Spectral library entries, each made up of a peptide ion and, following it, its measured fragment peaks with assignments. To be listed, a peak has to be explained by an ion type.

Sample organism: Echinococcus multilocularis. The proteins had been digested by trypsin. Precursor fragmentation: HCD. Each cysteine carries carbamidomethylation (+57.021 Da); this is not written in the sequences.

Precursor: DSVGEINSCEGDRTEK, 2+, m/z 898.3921
129.102  0.06 (y1-H2O), 130.087  0.07 (y1-NH3), 147.113  0.09 (y1), 157.098  0.06 (internal VG), 175.071  0.11 (a2),
187.071  0.15 (internal GE), 187.108  0.07 (internal SV), 203.067  0.22 (b2), 258.146  0.07 (y2-H2O), 284.124  0.43 (b3-H2O),
286.140  0.16 (internal VGE), 302.135  0.13 (b3), 341.144  0.06 (b4-H2O), 359.158  0.22 (b4), 460.203  0.06 (a5),
470.186  0.10 (b5-H2O), 488.196  0.32 (b5), 533.301  0.29 (y4), 598.256  0.07 (y10²⁺), 705.354  0.27 (y6),
747.826  0.22 (y13²⁺), 834.396  0.19 (y7), 840.879  0.07 (y15²⁺), 994.418  0.28 (y8), 1081.460  0.38 (y9),
1177.488  0.15 (y10-H2O), 1178.461  0.22 (y10-NH3), 1195.497  1.00 (y10), 1308.580  0.37 (y11), 1437.652  0.11 (y12),
1494.635  0.37 (y13)
Posterior probability: 99%

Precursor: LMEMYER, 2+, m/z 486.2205
84.045  0.07 (imm(E-H2O)), 86.097  1.00 (imm(L/I)), 102.056  0.08 (imm(E)), 104.053  0.13 (imm(M)), 112.087  0.04 (imm(R-NH3)),
136.076  0.16 (imm(Y)), 158.093  0.06 (y1-NH3), 175.119  0.35 (y1), 217.137  0.38 (a2), 233.095  0.03 (internal ME-CO),
245.132  0.08 (b2), 261.090  0.06 (internal ME), 265.119  0.03 (internal YE-CO), 287.135  0.04 (y2-NH3), 293.114  0.04 (internal YE),
304.162  0.03 (y2), 450.199  0.04 (y3-NH3), 467.224  0.08 (y3), 598.264  0.18 (y4), 709.296  0.06 (y5-H2O),
727.307  0.31 (y5), 858.352  0.09 (y6)
Posterior probability: 99%

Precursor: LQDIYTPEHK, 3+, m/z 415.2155
86.097  1.00 (imm(L/I)), 101.071  0.06 (imm(Q)), 102.055  0.03 (imm(E)), 110.072  0.32 (imm(H)), 129.102  0.31 (y1-H2O),
130.087  0.10 (y1-NH3), 136.076  0.49 (imm(Y)), 147.113  0.11 (y1), 201.123  0.15 (internal DI-CO), 225.124  0.04 (b2-NH3),
229.118  0.03 (internal DI), 242.150  0.09 (b2), 244.092  0.05 (internal QD), 255.637  0.04 (y4²⁺), 266.161  0.09 (y2-H2O),
267.109  0.03 (internal EH), 284.171  0.16 (y2), 357.177  0.19 (b3), 364.162  0.04 (internal PEH), 395.204  0.03 (y3-H2O),
442.263  0.04 (a4), 470.261  0.03 (b4), 510.267  0.14 (y4), 611.312  0.04 (y5)
Posterior probability: 99%

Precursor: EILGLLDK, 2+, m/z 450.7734
84.045  0.06 (imm(E-H2O)), 84.081  0.20 (imm(K-NH3)), 86.097  1.00 (imm(L/I)), 102.056  0.06 (a1), 129.102  0.16 (y1-H2O),
130.086  0.06 (y1-NH3), 143.118  0.05 (internal LG-CO), 147.113  0.17 (y1), 171.113  0.07 (internal LG), 199.180  0.03 (internal IL-CO),
201.124  0.02 (internal LD-CO), 215.139  0.34 (a2), 225.123  0.03 (b2-H2O), 227.176  0.01 (internal IL), 229.120  0.02 (internal LD),
243.134  0.05 (b2), 244.130  0.02 (y2-H2O), 262.140  0.22 (y2), 284.197  0.09 (internal ILG), 329.712  0.02 (y6²⁺),
338.208  0.07 (b3-H2O), 342.204  0.01 (internal LLD), 375.224  0.16 (y3), 395.229  0.03 (b4-H2O), 399.226  0.03 (internal GLLD),
488.308  0.06 (y4), 545.329  0.29 (y5), 658.412  0.13 (y6)
Posterior probability: 99%

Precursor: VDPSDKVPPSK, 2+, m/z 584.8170
84.081  0.20 (imm(K-NH3)), 129.102  0.26 (y1-H2O), 130.086  0.09 (y1-NH3), 147.113  0.16 (y1), 157.096  0.06 (internal PS-CO),
185.091  0.08 (internal PS), 187.108  0.16 (a2), 215.102  0.13 (b2), 216.133  0.03 (y2-H2O), 234.145  0.07 (y2),
282.144  0.03 (internal PPS), 300.118  0.07 (internal DPS), 331.196  0.08 (y3), 410.243  0.08 (y4-H2O), 420.236  0.03 (y8-H2O²⁺),
428.254  0.69 (y4), 430.229  0.03 (internal SDKV), 468.760  0.13 (y9-H2O²⁺), 477.766  1.00 (y9²⁺), 527.280  0.16 (internal PSDKV),
535.281  0.08 (y10²⁺), 642.304  0.03 (b6), 655.414  0.04 (y6), 741.379  0.03 (b7), 770.438  0.08 (y7),
857.474  0.13 (y8), 954.527  0.14 (y9)
Posterior probability: 99%